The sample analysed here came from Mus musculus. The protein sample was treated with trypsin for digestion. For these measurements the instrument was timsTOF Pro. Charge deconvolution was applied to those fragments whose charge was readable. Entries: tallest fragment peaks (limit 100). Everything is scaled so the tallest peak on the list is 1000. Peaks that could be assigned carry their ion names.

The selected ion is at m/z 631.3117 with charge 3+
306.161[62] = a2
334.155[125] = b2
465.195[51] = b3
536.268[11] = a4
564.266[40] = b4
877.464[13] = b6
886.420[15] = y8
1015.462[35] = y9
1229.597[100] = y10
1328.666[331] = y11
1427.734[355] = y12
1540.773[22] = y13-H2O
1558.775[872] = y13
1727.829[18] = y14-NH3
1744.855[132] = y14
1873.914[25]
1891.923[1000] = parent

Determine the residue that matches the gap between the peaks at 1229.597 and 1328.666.
The spacing comes out at 99.069. That corresponds to valine (V), residue mass 99.068.

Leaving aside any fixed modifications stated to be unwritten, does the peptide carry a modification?
Yes, the peptide is modified: hydroxyisobutyrylation on K6.

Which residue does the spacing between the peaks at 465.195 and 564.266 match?
The spacing comes out at 99.071. That corresponds to valine (V), residue mass 99.068.

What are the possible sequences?
- FWMVVK[hydroxyisobutyryl]EDGHMVTAR (prob. 90%)

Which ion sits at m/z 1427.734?
m/z 1427.734 = y12; the last 12 residues (VVKEDGHMVTAR), charge 1+.